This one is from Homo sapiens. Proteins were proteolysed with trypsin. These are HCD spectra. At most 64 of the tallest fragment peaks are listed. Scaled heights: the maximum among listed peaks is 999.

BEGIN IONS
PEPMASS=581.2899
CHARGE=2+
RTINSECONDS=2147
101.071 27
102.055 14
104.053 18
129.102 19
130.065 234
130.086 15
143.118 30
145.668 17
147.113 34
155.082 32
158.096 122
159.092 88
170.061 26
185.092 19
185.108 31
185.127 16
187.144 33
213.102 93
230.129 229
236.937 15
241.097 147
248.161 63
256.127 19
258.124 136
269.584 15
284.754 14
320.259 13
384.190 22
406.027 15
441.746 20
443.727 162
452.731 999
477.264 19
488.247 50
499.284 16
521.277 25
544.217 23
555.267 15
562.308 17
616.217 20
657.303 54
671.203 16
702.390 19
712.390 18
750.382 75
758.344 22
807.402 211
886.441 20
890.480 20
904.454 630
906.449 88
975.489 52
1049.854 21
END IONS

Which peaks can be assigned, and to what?
imm(Q) at 101.071; y1-H2O+ at 129.102; y1-NH3+ at 130.086; y1+ at 147.113; int(PG) at 155.082; imm(W) at 159.092; a2+ at 230.129; y2+ at 248.161; int(PGT) at 256.127; b2+ at 258.124; int(PGTQ) at 384.190; y8-H2O++ at 443.727; y8++ at 452.731; y9++ at 488.247; y4+ at 521.277; int(PGTQC[Carbamidomethyl]) at 544.217; int(PGTQC[Carbamidomethyl]I) at 657.303; y6+ at 750.382; y7+ at 807.402; y8-H2O+ at 886.441; y8+ at 904.454; y9+ at 975.489

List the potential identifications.
* WAPGTQC[Carbamidomethyl]ITK | 0.99